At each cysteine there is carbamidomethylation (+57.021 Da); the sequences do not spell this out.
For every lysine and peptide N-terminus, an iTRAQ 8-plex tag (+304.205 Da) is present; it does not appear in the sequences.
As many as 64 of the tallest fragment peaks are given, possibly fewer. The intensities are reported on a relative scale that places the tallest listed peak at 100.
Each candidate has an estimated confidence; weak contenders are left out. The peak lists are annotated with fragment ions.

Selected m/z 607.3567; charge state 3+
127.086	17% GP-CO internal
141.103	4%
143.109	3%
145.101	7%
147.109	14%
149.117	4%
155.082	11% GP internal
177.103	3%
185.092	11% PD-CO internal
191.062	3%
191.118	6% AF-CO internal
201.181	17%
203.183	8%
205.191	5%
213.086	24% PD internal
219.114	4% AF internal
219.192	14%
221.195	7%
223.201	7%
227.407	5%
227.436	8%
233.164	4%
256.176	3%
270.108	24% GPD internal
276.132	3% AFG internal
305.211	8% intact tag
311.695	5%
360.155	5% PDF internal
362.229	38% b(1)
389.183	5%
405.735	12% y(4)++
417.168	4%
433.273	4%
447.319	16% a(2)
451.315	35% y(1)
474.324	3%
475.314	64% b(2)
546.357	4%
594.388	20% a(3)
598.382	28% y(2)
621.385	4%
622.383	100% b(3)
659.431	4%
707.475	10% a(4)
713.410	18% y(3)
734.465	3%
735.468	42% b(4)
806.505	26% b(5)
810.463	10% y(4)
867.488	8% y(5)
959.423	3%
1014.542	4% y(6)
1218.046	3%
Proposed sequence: GIFLAFGPDFK
Est. probability: 0.99
Chemical formula: C75[13C]14H134N18[15N]2O20
Calculated monoisotopic mass: 1819.0494 Da
Precursor mass error: -0.6 ppm
Share of listed intensity explained: 77%
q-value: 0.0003
Stretches of unproven order: none

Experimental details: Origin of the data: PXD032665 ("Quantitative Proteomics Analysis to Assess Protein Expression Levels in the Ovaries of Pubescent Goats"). Sampled organism(s): Capra hircus. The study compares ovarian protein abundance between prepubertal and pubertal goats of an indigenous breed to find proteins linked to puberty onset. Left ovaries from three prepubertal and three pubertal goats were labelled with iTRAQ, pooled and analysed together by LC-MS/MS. Ovarian proteins extracted, trypsin digested, iTRAQ labelled and pooled; Easy-nLC 1200 C18 nano-LC (60 min gradient) coupled to Orbitrap Exploris 480, nano-ESI positive, data-dependent acquisition with HCD. Sample conditions: strain: Anhui white goat; material: ovary; itraq mix: prepubertal and pubertal ovaries. Digestion: trypsin.